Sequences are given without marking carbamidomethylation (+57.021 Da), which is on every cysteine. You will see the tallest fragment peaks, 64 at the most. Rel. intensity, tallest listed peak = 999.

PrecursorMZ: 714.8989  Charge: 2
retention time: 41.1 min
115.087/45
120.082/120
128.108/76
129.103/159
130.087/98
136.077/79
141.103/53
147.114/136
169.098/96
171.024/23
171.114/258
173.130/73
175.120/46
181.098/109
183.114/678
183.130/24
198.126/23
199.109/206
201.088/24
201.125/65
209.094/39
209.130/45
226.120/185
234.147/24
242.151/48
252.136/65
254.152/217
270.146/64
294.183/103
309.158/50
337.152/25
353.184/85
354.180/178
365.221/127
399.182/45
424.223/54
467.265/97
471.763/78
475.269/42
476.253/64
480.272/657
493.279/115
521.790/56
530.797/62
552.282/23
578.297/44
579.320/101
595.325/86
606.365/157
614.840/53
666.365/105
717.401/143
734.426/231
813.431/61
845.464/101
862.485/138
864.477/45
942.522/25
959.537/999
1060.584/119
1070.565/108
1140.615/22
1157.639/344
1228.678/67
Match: VTAPTPQQLQAFK (confidence 0.99)
PTMs: none
Chemical formula: C65H105N17O19
Theoretical neutral mass: 1427.7773 Da
Intensity explained: 88%
Backbone bonds with an ion: 11 of 12
Source protein: Serine/threonine-protein kinase B-raf (BRAF, P15056)
Residues: 487-499
Precursor neutral mass: 1427.783 Da
Order taken from the database: V1-T2
Assigned peaks:
115.087/45 (unknown)
120.082/120 (immonium F)
128.108/76 (unknown)
129.103/159 (y1-H2O)
130.087/98 (y1-NH3)
136.077/79 (unknown)
141.103/53 (int. AP-CO)
147.114/136 (y1)
169.098/96 (int. AP)
171.024/23 (unknown)
171.114/258 (int. PT-CO)
173.130/73 (a2)
175.120/46 (unknown)
181.098/109 (int. PT-H2O)
183.114/678 (b2-H2O)
183.130/24 (unknown)
198.126/23 (int. PQ-CO)
199.109/206 (int. PT)
201.088/24 (unknown)
201.125/65 (b2)
209.094/39 (unknown)
209.130/45 (unknown)
226.120/185 (int. PQ)
234.147/24 (unknown)
242.151/48 (int. QL)
252.136/65 (int. TAP-H2O)
254.152/217 (b3-H2O)
270.146/64 (int. TAP)
294.183/103 (y2)
309.158/50 (unknown)
337.152/25 (unknown)
353.184/85 (unknown)
354.180/178 (int. PQQ)
365.221/127 (y3)
399.182/45 (unknown)
424.223/54 (int. PTPQ)
467.265/97 (int. PQQL)
471.763/78 (y8-NH3^2)
475.269/42 (y4-H2O)
476.253/64 (y4-NH3)
480.272/657 (y8^2)
493.279/115 (y4)
521.790/56 (y9-H2O^2)
530.797/62 (y9^2)
552.282/23 (int. PTPQQ)
578.297/44 (unknown)
579.320/101 (y10^2)
595.325/86 (int. PQQLQ)
606.365/157 (y5)
614.840/53 (y11^2)
666.365/105 (int. PQQLQA)
717.401/143 (y6-NH3)
734.426/231 (y6)
813.431/61 (unknown)
845.464/101 (y7-NH3)
862.485/138 (y7)
864.477/45 (unknown)
942.522/25 (unknown)
959.537/999 (y8)
1060.584/119 (y9)
1070.565/108 (unknown)
1140.615/22 (y10-NH3)
1157.639/344 (y10)
1228.678/67 (y11)

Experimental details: The sample analysed here came from Homo sapiens. Fragmented by HCD.